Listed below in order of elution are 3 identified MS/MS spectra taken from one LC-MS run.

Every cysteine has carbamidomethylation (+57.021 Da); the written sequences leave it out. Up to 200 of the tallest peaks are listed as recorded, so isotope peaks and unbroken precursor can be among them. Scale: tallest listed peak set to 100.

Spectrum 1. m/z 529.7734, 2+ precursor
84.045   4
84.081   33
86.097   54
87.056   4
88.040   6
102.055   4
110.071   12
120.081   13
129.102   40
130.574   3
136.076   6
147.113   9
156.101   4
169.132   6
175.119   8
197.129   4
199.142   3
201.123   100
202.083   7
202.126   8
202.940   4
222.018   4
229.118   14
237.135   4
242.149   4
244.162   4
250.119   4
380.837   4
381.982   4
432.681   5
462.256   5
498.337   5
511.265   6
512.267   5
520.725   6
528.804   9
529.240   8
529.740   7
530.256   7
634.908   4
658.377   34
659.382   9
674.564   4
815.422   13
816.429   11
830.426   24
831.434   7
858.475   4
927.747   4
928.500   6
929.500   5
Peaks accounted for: 147.11 [y(1)+], 462.26 [y(4)+], 658.38 [y(6)+], 830.43 [y(8)+], 229.12 [b(2)+], 129.10 [y(1)-H2O+], 88.04 [a(1)+], 201.12 [a(2)+], 169.13 [PV-CO internal], 197.13 [PV internal], 84.05 [imm. E-H2O], 84.08 [imm. K-NH3], 86.10 [imm. L/I], 102.06 [imm. E], 202.13 [a(2)+ 13C], 659.38 [y(6)+ 13C], 831.43 [y(8)+ 13C]
Assignment: DIGDPVSVEK, probability 90%
Mods: none; Source protein: ABC transporter ferrioxamine binding lipoprotein (BATR1942_17840, A0ABM5M2Q3); Stretches of unproven order: D1-I2, G3-D4, P5-V6, S7-E9

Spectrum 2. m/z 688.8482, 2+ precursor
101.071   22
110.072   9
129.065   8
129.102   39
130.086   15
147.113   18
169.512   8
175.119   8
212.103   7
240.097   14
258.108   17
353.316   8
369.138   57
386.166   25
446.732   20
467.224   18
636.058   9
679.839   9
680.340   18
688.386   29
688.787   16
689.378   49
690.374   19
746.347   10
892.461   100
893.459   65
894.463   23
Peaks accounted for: 147.11 [y(1)+], 892.46 [y(8)+], 446.73 [y(8)++], 258.11 [b(2)+], 386.17 [b(3)+], 129.10 [y(1)-H2O+], 130.09 [y(1)-NH3+], 240.10 [b(2)-H2O+], 369.14 [b(3)-NH3+], 467.22 [b(4)-H2O+], 101.07 [a(1)+], 679.84 [prec-H2O++], 893.46 [y(8)+ 13C], 894.46 [y(8)+ 13C2]
Assignment: QEQVPPMYSAVK, probability 90%
Mods: none; Source protein: tRNA pseudouridine synthase B (truB, A0ABN3ZD34); Stretches of unproven order: Q1-E2, P5-V11

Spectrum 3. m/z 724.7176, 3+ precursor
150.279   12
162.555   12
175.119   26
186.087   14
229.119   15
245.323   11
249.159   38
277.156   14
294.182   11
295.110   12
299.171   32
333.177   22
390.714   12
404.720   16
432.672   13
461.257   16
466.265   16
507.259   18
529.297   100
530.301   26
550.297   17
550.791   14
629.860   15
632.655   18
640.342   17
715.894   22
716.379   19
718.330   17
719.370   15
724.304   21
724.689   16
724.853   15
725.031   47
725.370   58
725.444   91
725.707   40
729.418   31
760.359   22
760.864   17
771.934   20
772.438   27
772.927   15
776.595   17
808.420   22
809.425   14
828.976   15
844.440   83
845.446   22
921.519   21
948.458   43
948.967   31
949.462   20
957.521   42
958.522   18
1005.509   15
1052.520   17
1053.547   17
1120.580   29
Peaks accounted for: 333.18 [y(3)+], 529.30 [y(5)+], 729.42 [y(7)+], 844.44 [y(8)+], 957.52 [y(9)+], 1120.58 [y(10)+], 808.42 [b(7)+], 404.72 [b(7)++], 921.52 [b(8)+], 461.26 [b(8)++], 530.30 [y(5)+ 13C], 809.43 [b(7)+ 13C], 845.45 [y(8)+ 13C], 958.52 [y(9)+ 13C]
Assignment: ATKHEQILMYIDSLPVGEK, probability 90%
Mods: none; Source protein: Transcriptional regulator (BATR1942_12430, A0ABM5M010); Stretches of unproven order: A1-I7, S13-L14, P15-V16, G17-K19

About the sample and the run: The origin of the sample is Bacillus atrophaeus ATCC 9372. Recorded for this sample: strain: ATCC 9372; material: spores; extract: SDS-PAGE single band, trypsin digest. The digestion used trypsin. Acquisition instrument: Q Exactive HF.